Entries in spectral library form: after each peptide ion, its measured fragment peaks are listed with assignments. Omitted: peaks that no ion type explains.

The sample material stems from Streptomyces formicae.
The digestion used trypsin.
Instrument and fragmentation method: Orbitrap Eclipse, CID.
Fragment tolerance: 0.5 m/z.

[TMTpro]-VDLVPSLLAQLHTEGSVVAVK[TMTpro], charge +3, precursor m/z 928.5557
404.22   11 b1;
451.31   62 y1;
519.39   19 b2;
550.34   34 y2;
621.43   62 y3;
622.41   20 y3 isotope;
632.42   21 b3;
665.81   19 y10++;
720.47   81 y4;
721.47   17 y4 isotope;
727.48   20 b11++;
731.50   100 b4;
732.48   23 b4 isotope;
796.00   26 b12++;
819.51   30 y5;
822.35   31 y13++;
846.48   38 b13++;
889.53   15 y6-NH3;
906.52   26 y6;
910.96   43 b14++;
939.52   22 b15++;
963.61   37 y7;
964.62   11 y7 isotope;
1027.56   13 y17++;
1028.61   16 b7;
1032.52   32 b17++;
1082.13   58 b18++;
1092.63   31 y8;
1093.54   11 y8 isotope;
1117.59   54 b19++;
1167.20   66 b20++;
1190.61   17 y20++;
1193.66   50 y9;
1194.53   21 y9 isotope;
1212.73   13 b9;
1330.77   43 y10;
1331.62   13 y10 isotope;
1340.76   20 b10;
1453.94   37 b11;
1454.79   16 b11 isotope
How sure: 0.99

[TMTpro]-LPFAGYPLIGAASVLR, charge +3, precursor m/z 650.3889
288.19   8 y2;
387.28   25 y3;
388.27   7 y3 isotope;
418.24   6 b1;
474.30   45 y4;
475.20   10 y4 isotope;
477.27   39 b6++;
499.31   85 y10++;
545.31   27 y5;
546.25   7 y5 isotope;
582.83   52 b8++;
598.36   6 y6-H2O;
616.35   30 y6;
617.33   15 y6 isotope;
638.84   59 b9++;
662.42   7 b3;
673.46   100 y7;
674.39   52 y7 isotope;
703.40   42 b11++;
738.43   25 b12++;
781.92   20 b13++;
786.51   15 y8;
787.36   8 y8 isotope;
790.49   62 b5;
791.41   35 b5 isotope;
899.58   7 y9;
953.56   100 b6;
954.59   61 b6 isotope;
996.63   68 y10
How sure: 0.99

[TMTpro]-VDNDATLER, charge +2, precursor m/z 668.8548
376.22   6 a1;
404.24   11 b1;
519.34   47 b2;
520.17   3 b2 isotope;
589.33   100 y5;
616.28   16 b3-NH3;
633.57   16 b3;
659.82   59 p-H2O++;
748.42   91 b4;
818.44   48 y7;
819.25   10 y7 isotope;
902.53   4 b6-H2O;
920.47   13 b6;
933.46   20 y8;
934.33   4 y8 isotope;
1033.72   4 b7;
1162.50   37 b8;
1163.52   5 b8 isotope
How sure: 0.99